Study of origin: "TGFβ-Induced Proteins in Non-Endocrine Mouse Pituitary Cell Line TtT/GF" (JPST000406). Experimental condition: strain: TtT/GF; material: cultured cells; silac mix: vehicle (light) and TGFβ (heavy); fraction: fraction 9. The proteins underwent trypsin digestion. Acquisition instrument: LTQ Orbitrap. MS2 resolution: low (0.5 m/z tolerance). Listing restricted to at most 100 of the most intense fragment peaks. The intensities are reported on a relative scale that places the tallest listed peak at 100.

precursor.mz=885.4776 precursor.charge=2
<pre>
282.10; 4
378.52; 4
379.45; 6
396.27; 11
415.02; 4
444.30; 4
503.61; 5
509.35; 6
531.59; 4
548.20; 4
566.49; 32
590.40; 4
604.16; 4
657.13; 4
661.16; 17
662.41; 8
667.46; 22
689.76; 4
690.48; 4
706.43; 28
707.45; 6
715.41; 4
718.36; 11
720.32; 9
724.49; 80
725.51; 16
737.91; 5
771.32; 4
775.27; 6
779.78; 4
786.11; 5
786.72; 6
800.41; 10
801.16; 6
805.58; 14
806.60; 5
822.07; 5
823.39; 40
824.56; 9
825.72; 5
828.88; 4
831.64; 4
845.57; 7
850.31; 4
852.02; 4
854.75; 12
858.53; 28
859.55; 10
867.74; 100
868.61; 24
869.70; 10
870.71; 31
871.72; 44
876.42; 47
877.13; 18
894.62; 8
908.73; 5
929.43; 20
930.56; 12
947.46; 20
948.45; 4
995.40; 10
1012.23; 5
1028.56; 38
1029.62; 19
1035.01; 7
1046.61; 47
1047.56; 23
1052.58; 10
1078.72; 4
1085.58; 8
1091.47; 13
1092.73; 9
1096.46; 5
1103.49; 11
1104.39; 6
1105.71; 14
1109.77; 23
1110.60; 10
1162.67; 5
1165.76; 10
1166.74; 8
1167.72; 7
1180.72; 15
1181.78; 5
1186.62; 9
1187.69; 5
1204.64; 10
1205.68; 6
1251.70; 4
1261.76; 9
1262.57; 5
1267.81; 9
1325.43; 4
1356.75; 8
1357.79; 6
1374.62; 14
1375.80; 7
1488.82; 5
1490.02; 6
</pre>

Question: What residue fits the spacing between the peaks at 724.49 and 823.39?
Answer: A residue mass of 99.07, that of valine (V), matches the observed gap of 98.90.

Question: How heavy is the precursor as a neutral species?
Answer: From (m/z − 1.00728) × 2 we get 1768.941 Da.

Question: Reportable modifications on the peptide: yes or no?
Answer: Yes. To report: a heavy SILAC label on R18.

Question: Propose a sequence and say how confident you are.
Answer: {"IYELAAGGTAVGTGLNTR[Label:13C(6)]": "secure, 99%"}

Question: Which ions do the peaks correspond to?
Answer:
y2	282.10
y3	396.27
y4	509.35
y5	566.49
b5	590.40
y6	667.46
a7	690.48
y7-18	706.43
b7	718.36
y7	724.49
y7 M+1	725.51
y8-18	805.58
y8	823.39
y8 M+1	824.56
b9-18	858.53
b9-18 M+1	859.55
y9	894.62
b10-18	929.43
b10-18 M+1	930.56
b10	947.46
b10 M+1	948.45
y10	995.40
b11-18	1028.56
b11-18 M+1	1029.62
b11	1046.61
b11 M+1	1047.56
y11	1052.58
b12-18	1085.58
y12-17	1092.73
b12	1103.49
b12 M+1	1104.39
y12	1109.77
y12 M+1	1110.60
y13-18	1162.67
y13	1180.72
y13 M+1	1181.78
b13-18	1186.62
b13-18 M+1	1187.69
b13	1204.64
b13 M+1	1205.68
y14	1251.70
b14	1261.76
b14 M+1	1262.57
b15-18	1356.75
b15-18 M+1	1357.79
b15	1374.62
b15 M+1	1375.80
b16	1488.82